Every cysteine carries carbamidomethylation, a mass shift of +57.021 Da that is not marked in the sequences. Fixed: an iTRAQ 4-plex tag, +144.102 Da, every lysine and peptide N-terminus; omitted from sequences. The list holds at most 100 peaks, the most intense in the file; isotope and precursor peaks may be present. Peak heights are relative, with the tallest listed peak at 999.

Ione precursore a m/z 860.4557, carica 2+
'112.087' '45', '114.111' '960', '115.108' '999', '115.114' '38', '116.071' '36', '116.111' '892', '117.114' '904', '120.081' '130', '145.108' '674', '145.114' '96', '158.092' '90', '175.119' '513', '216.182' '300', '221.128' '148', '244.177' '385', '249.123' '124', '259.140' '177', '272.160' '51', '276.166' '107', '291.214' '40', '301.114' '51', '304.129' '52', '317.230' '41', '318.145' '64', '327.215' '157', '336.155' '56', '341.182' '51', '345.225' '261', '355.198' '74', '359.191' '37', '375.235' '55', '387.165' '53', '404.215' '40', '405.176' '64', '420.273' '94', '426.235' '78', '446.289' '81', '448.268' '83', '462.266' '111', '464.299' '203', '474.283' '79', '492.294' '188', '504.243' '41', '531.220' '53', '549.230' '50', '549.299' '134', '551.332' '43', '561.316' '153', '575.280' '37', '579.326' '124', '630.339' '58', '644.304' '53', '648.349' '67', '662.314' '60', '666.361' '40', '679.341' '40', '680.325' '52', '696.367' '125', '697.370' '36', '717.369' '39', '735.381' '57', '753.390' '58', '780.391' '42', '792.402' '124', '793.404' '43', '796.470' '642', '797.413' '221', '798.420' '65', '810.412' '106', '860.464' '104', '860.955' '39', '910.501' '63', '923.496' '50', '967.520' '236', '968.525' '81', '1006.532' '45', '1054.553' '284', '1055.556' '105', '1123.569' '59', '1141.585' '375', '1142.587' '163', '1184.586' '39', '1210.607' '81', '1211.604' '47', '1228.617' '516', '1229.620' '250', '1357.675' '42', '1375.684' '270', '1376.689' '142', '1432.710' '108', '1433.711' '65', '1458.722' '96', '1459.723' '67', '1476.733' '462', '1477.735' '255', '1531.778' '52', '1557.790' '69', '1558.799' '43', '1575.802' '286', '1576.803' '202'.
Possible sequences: {"VTFSSSGITFSSVTR": 0.99}
Chemical formula: C73[13C]3H122N19[15N]O25
Theoretical neutral mass: 1718.8961 Da
Bond coverage: 14 of 14
Protein: Junctional adhesion molecule A (F11r, O88792)
Position in protein: 86-100
Protein's organism: Mus musculus
Precursor neutral mass: 1718.897 Da
Annotated peaks: 175.119 y1 | 276.166 y2 | 375.235 y3 | 462.266 y4 | 549.299 y5 | 696.367 y6 | 797.413 y7 | 910.501 y8 | 967.520 y9 | 1054.553 y10 | 1141.585 y11 | 1228.617 y12 | 1375.684 y13 | 1476.733 y14 | 244.177 b1 | 345.225 b2 | 492.294 b3 | 579.326 b4 | 666.361 b5 | 753.390 b6 | 810.412 b7 | 923.496 b8 | 158.092 y1-NH3 | 259.140 y2-NH3 | 679.341 y6-NH3 | 780.391 y7-NH3 | 1123.569 y11-H2O | 1210.607 y12-H2O | 1357.675 y13-H2O | 1458.722 y14-H2O | 327.215 b2-H2O | 474.283 b3-H2O | 561.316 b4-H2O | 648.349 b5-H2O | 735.381 b6-H2O | 792.402 b7-H2O | 1006.532 b9-H2O | 216.182 a1 | 317.230 a2 | 464.299 a3 | 551.332 a4 | 221.128 int. TF-CO | 249.123 int. TF | 272.160 int. GIT | 318.145 int. TFS-H2O | 336.155 int. TFS | 359.191 int. SGIT | 112.087 imm R-NH3 | 120.081 imm F | 145.108 tag ion | 114.111 tag reporter | 115.108 tag reporter | 115.114 tag reporter | 116.111 tag reporter | 117.114 tag reporter | 697.370 y6 13C | 793.404 b7-H2O 13C | 798.420 y7 13C | 968.525 y9 13C | 1055.556 y10 13C | 1142.587 y11 13C | 1211.604 y12-H2O 13C | 1229.620 y12 13C | 1376.689 y13 13C | 1459.723 y14-H2O 13C | 1477.735 y14 13C

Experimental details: The material is from Mus musculus. The digest was prepared with trypsin. The instrument was Q Exactive.